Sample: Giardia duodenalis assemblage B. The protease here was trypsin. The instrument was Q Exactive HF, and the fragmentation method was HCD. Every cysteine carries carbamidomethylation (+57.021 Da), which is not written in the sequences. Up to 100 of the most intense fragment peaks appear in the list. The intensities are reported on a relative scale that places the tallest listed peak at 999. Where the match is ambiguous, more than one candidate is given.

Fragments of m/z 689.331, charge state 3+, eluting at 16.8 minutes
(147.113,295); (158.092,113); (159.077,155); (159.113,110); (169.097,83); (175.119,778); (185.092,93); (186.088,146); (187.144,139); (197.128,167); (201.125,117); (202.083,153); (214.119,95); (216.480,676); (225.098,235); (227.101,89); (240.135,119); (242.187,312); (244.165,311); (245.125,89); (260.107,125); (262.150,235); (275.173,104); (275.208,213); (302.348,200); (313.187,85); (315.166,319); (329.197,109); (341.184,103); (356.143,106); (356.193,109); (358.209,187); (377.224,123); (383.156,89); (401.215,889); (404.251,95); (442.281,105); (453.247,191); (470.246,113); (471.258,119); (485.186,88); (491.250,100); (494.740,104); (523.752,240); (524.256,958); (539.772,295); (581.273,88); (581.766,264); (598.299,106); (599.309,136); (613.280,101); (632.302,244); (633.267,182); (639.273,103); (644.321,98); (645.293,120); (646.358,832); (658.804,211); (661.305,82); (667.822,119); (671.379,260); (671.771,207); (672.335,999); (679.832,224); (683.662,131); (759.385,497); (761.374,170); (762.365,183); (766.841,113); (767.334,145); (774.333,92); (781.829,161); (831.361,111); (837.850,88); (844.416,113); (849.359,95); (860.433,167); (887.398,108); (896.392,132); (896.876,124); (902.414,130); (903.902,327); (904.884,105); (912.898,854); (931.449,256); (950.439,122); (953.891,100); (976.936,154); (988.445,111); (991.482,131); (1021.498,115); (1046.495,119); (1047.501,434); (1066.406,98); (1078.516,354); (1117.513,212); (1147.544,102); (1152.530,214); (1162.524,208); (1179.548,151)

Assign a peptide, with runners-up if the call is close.
#1 LKYESEHTSMTPEEEKK | very high

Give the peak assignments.
912.90 y15²⁺ | 759.39 y6 | 1078.52 y9 | 903.90 y15-H2O²⁺ | 242.19 b2 | 147.11 y1 | 581.77 y10-NH3²⁺ | 275.21 y2 | 658.80 y11²⁺ | 1162.52 y10-NH3 | 860.43 y7 | 976.94 y16²⁺ | 1179.55 y10 | 767.33 b13²⁺ | 896.39 b15²⁺ | 991.48 y8 | 683.66 p-NH3³⁺ | 645.29 b11-H2O²⁺ | 766.84 y13²⁺ | 831.36 y14²⁺ | 887.40 b15-H2O²⁺ | 356.14 internal PEE | 494.74 b8²⁺ | 613.28 internal PEEEK | 644.32 y5-H2O | 404.25 y3 | 581.27 y10-H2O²⁺ | 485.19 internal PEEE

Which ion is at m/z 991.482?
What appears at m/z 991.482 is y8, namely the last 8 residues (MTPEEEKK), charge 1+.

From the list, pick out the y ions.
y1, y2, y3, y6, y7, y8, y9, y10, y11, y13, y14, y15 and y16.